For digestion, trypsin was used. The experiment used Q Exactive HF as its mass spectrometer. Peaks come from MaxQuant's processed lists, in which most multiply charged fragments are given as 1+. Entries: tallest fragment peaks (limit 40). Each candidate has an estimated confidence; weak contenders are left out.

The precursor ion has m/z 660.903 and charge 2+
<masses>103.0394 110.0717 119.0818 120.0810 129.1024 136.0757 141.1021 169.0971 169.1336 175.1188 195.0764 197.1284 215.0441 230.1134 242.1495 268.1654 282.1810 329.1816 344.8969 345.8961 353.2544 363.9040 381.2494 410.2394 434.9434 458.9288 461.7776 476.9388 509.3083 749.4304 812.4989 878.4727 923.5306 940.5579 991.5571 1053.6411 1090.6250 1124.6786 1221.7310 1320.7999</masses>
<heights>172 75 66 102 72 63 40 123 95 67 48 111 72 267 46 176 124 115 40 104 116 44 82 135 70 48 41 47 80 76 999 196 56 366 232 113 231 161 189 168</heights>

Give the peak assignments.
{"141.1021": "internal PA-CO", "169.0971": "internal PA", "169.1336": "a2+", "175.1188": "y1+", "197.1284": "b2+", "242.1495": "internal IQ", "268.1654": "b3+", "282.1810": "internal PAI", "329.1816": "internal SGLA", "353.2544": "a4+", "381.2494": "b4+", "410.2394": "internal PAIQ", "461.7776": "y9-H2O++", "509.3083": "b5+", "812.4989": "y8+", "923.5306": "y9-NH3+", "940.5579": "y9+", "1053.6411": "y10+", "1124.6786": "y11+", "1221.7310": "y12+", "1320.7999": "precursor+"}

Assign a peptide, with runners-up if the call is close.
VPAIQPVLSGLAR
Confidence: confident

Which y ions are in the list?
y1, y8, y9, y10, y11 and y12.

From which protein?
Chymotrypsinogen B (P00767, Bos taurus), residues 3 to 15.

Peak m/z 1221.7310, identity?
The peak at m/z 1221.7310 is assigned to y12+, which represents the last 12 residues (PAIQPVLSGLAR), charge 1+.

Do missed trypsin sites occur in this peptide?
Missed cleavages: none.